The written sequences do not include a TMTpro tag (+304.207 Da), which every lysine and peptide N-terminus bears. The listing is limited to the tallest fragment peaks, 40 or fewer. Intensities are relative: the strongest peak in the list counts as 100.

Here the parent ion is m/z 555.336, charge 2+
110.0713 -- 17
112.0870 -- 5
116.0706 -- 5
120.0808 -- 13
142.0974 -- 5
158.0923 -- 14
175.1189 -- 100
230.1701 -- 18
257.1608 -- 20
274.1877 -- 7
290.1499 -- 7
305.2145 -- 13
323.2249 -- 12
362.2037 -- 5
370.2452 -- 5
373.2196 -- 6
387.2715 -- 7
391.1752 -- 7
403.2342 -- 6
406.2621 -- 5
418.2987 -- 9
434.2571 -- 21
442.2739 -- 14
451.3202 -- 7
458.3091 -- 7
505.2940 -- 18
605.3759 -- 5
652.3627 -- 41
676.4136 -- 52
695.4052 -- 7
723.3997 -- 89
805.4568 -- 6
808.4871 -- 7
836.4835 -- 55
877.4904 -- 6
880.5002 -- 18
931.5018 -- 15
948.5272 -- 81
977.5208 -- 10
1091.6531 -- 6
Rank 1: EAFALVR 0.99
PTMs: only the fixed ones | Calculated mass: 1108.6565 Da | Explained intensity: 67% | Cleavages seen: 6 of 6 | Source protein: Alanine--glyoxylate aminotransferase 2, mitochondrial (Agxt2, Q3UEG6) | Position in protein: 304-310 | Protein's organism: Mus musculus
Peaks accounted for:
Imm-R-NH3: 112.0870
Imm-F: 120.0808
y1-NH3: 158.0923
y1: 175.1189
y2-NH3: 257.1608
y2: 274.1877
internal AFA: 290.1499
cleaved tag: 305.2145
y3-NH3: 370.2452
y3: 387.2715
internal AFAL: 403.2342
a1: 406.2621
b1: 434.2571
y4: 458.3091
b2: 505.2940
y5: 605.3759
b3: 652.3627
y6: 676.4136
a4: 695.4052
b4: 723.3997
a5: 808.4871
b5: 836.4835

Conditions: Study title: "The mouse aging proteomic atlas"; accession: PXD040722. Taxon: Mus musculus. The proteins underwent trypsin digestion. Measured on Orbitrap Fusion Lumos.